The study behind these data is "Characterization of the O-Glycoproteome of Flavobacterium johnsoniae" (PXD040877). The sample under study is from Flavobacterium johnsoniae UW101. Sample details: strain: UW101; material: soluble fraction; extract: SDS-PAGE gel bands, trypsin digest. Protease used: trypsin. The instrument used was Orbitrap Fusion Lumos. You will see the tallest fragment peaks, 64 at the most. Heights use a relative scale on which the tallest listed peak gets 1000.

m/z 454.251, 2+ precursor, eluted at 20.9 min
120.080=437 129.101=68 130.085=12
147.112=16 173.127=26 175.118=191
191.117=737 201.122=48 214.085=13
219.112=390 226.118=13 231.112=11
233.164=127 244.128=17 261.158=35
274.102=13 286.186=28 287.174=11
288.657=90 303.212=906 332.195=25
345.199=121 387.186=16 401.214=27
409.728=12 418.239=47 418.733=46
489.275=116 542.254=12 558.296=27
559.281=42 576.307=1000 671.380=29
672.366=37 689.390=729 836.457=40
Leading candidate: AFISADKR (0.99)
Theoretical neutral mass: 906.4923 Da
Share of listed intensity explained: 97%
Cleavages seen: 7 of 7
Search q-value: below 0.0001
Taxon: Flavobacterium johnsoniae
Observed mass: 906.487 Da
Residues the ladder does not order: none
Fragment matches: {"y5": 576.307, "y2": 303.212, "a2": 191.117, "y6": 689.390, "imm F": 120.080, "b2": 219.112, "y1": 175.118, "int(FI-CO)": 233.164, "y6++": 345.199, "y4": 489.275, "y5++": 288.657, "int(IS)": 201.122, "y3": 418.239, "y7++": 418.733, "y5-NH3": 559.281, "y7": 836.457, "y6-NH3": 672.366, "int(FI)": 261.158, "y6-H2O": 671.380, "y2-NH3": 286.186, "b4-H2O": 401.214, "y5-H2O": 558.296, "int(IS-CO)": 173.127, "b3": 332.195, "int(DK)": 244.128, "int(ISAD)": 387.186, "int(SAD)": 274.102, "y7-H2O++": 409.728}